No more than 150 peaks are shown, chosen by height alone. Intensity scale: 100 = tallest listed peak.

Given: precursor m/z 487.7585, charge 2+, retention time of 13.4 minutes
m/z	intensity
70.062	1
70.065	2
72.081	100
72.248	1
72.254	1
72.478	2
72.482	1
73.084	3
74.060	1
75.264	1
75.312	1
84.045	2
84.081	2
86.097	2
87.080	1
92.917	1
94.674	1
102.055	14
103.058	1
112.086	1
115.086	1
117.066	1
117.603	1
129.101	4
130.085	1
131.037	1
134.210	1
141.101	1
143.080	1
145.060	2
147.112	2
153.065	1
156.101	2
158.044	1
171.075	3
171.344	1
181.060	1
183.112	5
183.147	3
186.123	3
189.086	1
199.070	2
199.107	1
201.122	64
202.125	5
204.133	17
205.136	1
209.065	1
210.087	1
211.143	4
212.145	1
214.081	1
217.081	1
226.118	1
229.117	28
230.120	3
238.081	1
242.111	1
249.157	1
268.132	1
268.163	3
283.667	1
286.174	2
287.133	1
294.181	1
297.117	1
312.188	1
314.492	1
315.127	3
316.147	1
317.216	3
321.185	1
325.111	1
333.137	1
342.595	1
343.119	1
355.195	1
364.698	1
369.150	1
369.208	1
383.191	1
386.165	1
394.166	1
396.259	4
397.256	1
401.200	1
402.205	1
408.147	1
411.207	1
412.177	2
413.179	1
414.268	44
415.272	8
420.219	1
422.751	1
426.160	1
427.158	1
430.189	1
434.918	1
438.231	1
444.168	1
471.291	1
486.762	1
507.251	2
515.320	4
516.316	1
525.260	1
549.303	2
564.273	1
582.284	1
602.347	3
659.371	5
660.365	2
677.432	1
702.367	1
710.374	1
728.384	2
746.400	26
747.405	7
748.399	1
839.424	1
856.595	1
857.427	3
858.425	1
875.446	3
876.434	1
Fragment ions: 147.112 (y1 +K), 204.133 (y2 +G), 317.216 (y3 +L), 414.268 (y4 +P), 515.320 (y5 +T), 602.347 (y6 +S), 659.371 (y7 +G), 746.400 (y8 +S), 875.446 (y9 +E), 229.117 (b2 +VE), 316.147 (b3 +S), 129.101 (y1-H2O), 130.085 (y1-NH3), 186.123 (y2-H2O), 396.259 (y4-H2O), 249.157 (y5-H2O²⁺), 321.185 (y7-H2O²⁺), 728.384 (y8-H2O), 364.698 (y8-H2O²⁺), 857.427 (y9-H2O), 201.122 (a2), 117.066 (int(SG-CO)), 145.060 (int(SG)), 171.075 (int(ST-H2O)), 183.147 (int(PL-CO)), 189.086 (int(ST)), 199.070 (int(ES-H2O)), 199.107 (int(TP)), 211.143 (int(PL)), 217.081 (int(ES)), 268.163 (int(PLG)), 294.181 (int(TPL-H2O)), 312.188 (int(TPL)), 333.137 (int(SGST)), 70.065 (imm P), 72.081 (imm V), 74.060 (imm T), 84.045 (imm E-H2O), 84.081 (imm K-NH3), 86.097 (imm L/I), 102.055 (imm E), 103.058 (imm E+i), 202.125 (a2+i), 205.136 (y2+i), 212.145 (int(PL)+i), 230.120 (b2+i), 415.272 (y4+i), 747.405 (y8+i), 858.425 (y9-H2O+i)
First choice: VESGSTPLGK [firm]
Error: -5.7 ppm
Matched intensity: 84%
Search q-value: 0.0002
Protein: Pyruvate, phosphate dikinase (ppdK, A0A0K2GF53)
Precursor neutral mass: 973.502 Da
Order taken from the database: none

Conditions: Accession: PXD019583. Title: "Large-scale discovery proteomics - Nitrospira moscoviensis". This sample is of Nitrospira moscoviensis origin. Sample details: run type: fraction series; strain: M-1; genome: NZ_CP011801.1; material: cells; medium: NOB mineral salts medium with nitrite; setting: membrane bioreactor, steady state; extract: soluble protein fraction, high pH reversed-phase fractionated; fraction: high pH fraction 2. Protein digestion was performed with trypsin. The instrument was Q Exactive.